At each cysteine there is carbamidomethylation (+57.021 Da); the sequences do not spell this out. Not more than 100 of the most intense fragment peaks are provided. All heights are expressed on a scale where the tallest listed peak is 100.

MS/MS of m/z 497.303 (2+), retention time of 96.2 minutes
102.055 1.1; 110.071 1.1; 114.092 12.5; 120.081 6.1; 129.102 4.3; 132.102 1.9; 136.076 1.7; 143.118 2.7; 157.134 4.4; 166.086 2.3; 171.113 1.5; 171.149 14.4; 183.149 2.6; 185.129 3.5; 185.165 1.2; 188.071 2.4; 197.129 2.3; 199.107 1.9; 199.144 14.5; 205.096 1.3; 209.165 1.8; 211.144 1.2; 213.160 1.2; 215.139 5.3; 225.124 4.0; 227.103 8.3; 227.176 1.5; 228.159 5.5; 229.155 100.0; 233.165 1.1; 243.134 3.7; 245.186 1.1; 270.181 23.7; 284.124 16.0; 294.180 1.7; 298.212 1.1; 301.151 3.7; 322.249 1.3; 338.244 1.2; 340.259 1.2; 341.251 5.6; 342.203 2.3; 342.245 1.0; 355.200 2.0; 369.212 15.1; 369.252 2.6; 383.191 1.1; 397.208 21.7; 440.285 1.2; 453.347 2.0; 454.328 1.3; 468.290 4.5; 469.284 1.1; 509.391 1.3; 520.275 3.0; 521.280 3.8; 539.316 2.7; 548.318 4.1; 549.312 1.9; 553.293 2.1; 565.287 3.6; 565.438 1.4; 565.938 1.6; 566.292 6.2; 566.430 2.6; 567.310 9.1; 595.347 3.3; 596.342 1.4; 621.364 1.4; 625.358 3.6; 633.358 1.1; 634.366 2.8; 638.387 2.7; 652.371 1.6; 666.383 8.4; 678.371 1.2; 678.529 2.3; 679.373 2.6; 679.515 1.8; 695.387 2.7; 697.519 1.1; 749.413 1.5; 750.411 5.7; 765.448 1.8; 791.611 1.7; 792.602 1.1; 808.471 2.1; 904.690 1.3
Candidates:
#1 VVAVPEGLPL, very strong, 99%
Formula: C47H80N10O13
Theoretical neutral mass: 992.5906 Da
Explained intensity: 57%
Cleavages seen: 7 of 9
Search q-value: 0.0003
Precursor neutral mass: 992.591 Da
Residues whose order the peaks leave open: P5-E6
Ion assignments: 132.10 (y1 +L); 229.16 (y2 +P); 342.25 (y3 +L); 625.36 (y6 +PEG); 199.14 (b2 +VV); 270.18 (b3 +A); 369.25 (b4 +V); 595.35 (b6 +PE); 652.37 (b7 +G); 765.45 (b8 +L); 114.09 (y1-H2O); 211.14 (y2-H2O); 634.37 (b7-H2O); 171.15 (a2); 143.12 (internal VA-CO); 171.11 (internal VA); 197.13 (internal VP); 199.11 (internal PE-CO); 227.10 (internal PE); 284.12 (internal PEG); 383.19 (internal VPEG); 397.21 (internal AVPE); 102.06 (immonium E)

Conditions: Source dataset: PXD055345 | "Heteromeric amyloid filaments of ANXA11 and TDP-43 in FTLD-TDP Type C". Sample from Homo sapiens. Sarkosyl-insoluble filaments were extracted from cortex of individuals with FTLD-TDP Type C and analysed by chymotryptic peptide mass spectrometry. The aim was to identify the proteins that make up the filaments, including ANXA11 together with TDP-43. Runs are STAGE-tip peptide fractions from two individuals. Sample conditions: material: prefrontal cortex, sarkosyl-insoluble filament extract; clinical group: FTLD-TDP type C; extract: sarkosyl-insoluble, chymotrypsin digest; fraction: 3. Digestion was done with chymotrypsin. Acquisition details: instrument Q Exactive Plus, fragmentation HCD.